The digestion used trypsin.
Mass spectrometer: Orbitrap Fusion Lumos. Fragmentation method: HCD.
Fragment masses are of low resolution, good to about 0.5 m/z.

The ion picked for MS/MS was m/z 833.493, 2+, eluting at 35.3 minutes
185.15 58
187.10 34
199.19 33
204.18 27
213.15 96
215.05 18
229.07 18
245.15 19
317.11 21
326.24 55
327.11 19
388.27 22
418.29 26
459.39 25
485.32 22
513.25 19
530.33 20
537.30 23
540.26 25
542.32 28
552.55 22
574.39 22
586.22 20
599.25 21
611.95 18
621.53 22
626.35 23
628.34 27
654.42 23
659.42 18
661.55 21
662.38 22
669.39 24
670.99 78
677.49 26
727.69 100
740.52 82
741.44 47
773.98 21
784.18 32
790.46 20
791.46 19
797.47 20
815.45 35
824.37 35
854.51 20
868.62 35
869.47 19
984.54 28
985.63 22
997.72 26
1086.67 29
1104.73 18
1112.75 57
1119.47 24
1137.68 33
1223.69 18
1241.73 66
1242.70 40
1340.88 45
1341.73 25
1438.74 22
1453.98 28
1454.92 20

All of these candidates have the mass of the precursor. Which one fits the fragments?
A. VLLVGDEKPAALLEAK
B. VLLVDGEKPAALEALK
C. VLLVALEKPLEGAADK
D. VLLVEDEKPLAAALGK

Pick D, VLLVEDEKPLAAALGK. How many b and y ions does each candidate match? 10 for A, 11 for B, 10 for C and 19 for D.

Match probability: 0.99
Assignments:
| m/z | ion |
|---|---|
| 185.15 | a2 |
| 204.18 | y2 |
| 213.15 | b2 |
| 317.11 | y3 |
| 326.24 | b3 |
| 388.27 | y4 |
| 459.39 | y5 |
| 530.33 | y6 |
| 621.53 | y12^2 |
| 626.35 | y7-17 |
| 669.39 | b6 |
| 670.99 | y13^2 |
| 727.69 | y14^2 |
| 740.52 | y8 |
| 741.44 | y8 isotope |
| 784.18 | y15^2 |
| 824.37 | prec-18^2 |
| 868.62 | y9 |
| 869.47 | y9 isotope |
| 997.72 | y10 |
| 1112.75 | y11 |
| 1223.69 | y12-18 |
| 1241.73 | y12 |
| 1242.70 | y12 isotope |
| 1340.88 | y13 |
| 1341.73 | y13 isotope |
| 1453.98 | y14 |
| 1454.92 | y14 isotope |